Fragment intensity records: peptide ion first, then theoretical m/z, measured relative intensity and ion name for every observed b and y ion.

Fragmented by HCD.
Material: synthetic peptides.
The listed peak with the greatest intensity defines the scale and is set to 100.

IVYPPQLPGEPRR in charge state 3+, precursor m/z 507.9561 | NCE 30
175.119 <16>(y1) 213.160 <37>(b2) 214.640 <8>(y3^2) 356.198 <3>(y6^2) 376.223 <3>(b3)
412.741 <2>(y7^2) 428.273 <10>(y3) 476.770 <9>(y8^2) 525.296 <80>(y9^2) 573.823 <100>(y10^2)
655.354 <95>(y11^2) 704.888 <15>(y12^2) 711.390 <14>(y6) 811.471 <2>(b7) 824.474 <2>(y7)
952.532 <2>(y8) 1049.585 <7>(y9)

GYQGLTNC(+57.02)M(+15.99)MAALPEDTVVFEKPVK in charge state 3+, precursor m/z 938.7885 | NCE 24
221.092 <19>(b2) 343.234 <9>(y3) 349.151 <14>(b3) 406.172 <19>(b4) 423.758 <3>(y7^2)
471.329 <9>(y4) 519.256 <22>(b5) 523.816 <6>(y9^2) 581.329 <4>(y10^2) 600.372 <5>(y5)
620.304 <12>(b6) 694.377 <100>(y12^2) 747.440 <14>(y6) 750.919 <19>(y13^2) 786.438 <12>(y14^2)
821.956 <9>(y15^2) 846.508 <25>(y7) 887.476 <8>(y16^2) 945.577 <7>(y8) 960.994 <8>(y17^2)
1041.009 <22>(y18^2) 1046.625 <7>(y9) 1098.031 <30>(y19^2) 1148.555 <56>(y20^2) 1161.651 <6>(y10)
1205.097 <8>(y21^2) 1233.608 <36>(y22^2) 1297.637 <6>(y23^2) 1314.528 <13>(b12) 1387.747 <93>(y12)
1427.612 <13>(b13) 1500.831 <10>(y13) 1571.868 <7>(y14)

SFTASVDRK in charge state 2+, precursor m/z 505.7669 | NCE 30
147.113 <2>(y1) 235.108 <46>(b2) 302.674 <5>(y5^2) 303.214 <18>(y2) 336.155 <16>(b3)
338.193 <6>(y6^2) 388.717 <39>(y7^2) 407.193 <2>(b4) 418.241 <8>(y3) 432.714 <3>(b8^2)
462.251 <9>(y8^2) 517.309 <14>(y4) 604.341 <62>(y5) 675.378 <62>(y6) 776.426 <100>(y7)
864.421 <1>(b8)

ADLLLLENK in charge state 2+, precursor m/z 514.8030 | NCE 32
147.113 <7>(y1) 187.071 <27>(b2) 261.156 <55>(y2) 300.155 <82>(b3) 390.198 <29>(y3)
413.239 <17>(b4) 503.282 <60>(y4) 526.324 <5>(b5) 616.366 <100>(y5) 729.451 <49>(y6)
842.535 <15>(y7) 957.562 <5>(y8)

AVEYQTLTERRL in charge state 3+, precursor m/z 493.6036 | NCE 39
132.102 <8>(y1) 171.113 <62>(b2) 222.656 <11>(y3^2) 288.203 <14>(y2) 300.155 <5>(b3)
337.701 <7>(y5^2) 394.243 <8>(y6^2) 444.304 <19>(y3) 444.767 <23>(y7^2) 508.796 <25>(y8^2)
573.347 <2>(y4) 590.328 <72>(y9^2) 654.849 <100>(y10^2) 674.394 <5>(y5) 704.383 <9>(y11^2)
787.478 <3>(y6) 888.526 <7>(y7) 1016.585 <3>(y8)

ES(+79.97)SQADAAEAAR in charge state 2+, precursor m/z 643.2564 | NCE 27
175.119 <10>(y1) 246.156 <11>(y2) 297.048 <4>(b2) 317.193 <24>(y3) 446.236 <34>(y4)
451.720 <5>(y9^2) 517.273 <56>(y5) 588.310 <49>(y6) 703.337 <79>(y7) 774.374 <100>(y8)
902.433 <9>(y9) 989.465 <8>(y10)

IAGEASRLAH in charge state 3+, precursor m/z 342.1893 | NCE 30
156.077 <100>(y1) 185.128 <9>(b2) 227.114 <14>(y2) 292.169 <2>(y5^2) 327.688 <18>(y6^2)
340.198 <4>(y3) 392.209 <13>(y7^2) 420.720 <45>(y8^2) 456.238 <26>(y9^2) 496.299 <4>(y4)
583.331 <26>(y5) 654.368 <56>(y6) 685.363 <29>(b7) 783.411 <11>(y7) 840.432 <16>(y8)